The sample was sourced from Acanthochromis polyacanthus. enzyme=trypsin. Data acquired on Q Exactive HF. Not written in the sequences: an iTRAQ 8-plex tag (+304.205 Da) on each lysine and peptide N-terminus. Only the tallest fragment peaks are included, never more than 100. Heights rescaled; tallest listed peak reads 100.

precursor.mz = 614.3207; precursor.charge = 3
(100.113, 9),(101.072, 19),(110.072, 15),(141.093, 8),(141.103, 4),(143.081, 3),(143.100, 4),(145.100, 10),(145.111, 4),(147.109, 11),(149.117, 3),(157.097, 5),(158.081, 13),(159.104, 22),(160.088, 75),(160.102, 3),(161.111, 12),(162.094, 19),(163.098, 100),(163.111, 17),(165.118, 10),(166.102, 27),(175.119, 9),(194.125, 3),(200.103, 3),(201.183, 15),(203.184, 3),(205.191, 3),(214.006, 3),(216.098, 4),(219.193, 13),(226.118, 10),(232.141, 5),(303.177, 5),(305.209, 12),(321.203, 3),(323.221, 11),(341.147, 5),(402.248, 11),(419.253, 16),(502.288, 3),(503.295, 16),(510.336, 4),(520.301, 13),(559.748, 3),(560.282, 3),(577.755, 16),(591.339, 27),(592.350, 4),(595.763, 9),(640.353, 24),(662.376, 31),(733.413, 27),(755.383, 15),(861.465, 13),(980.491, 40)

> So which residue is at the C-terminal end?
Arginine, written R.

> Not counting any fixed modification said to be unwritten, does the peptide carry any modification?
No.

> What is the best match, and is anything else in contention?
1. NTAAAQPQDHTVAGR: 0.99

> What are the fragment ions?
imm Q = 101.072, imm H = 110.072, y1 = 175.119, y2 = 232.141, y3 = 303.177, int(PQD) = 341.147, y4 = 402.248, b1 = 419.253, b2-H2O = 502.288, y5 = 503.295, b2 = 520.301, b3 = 591.339, y6 = 640.353, b4 = 662.376, b5 = 733.413, y7 = 755.383, b6 = 861.465, y9 = 980.491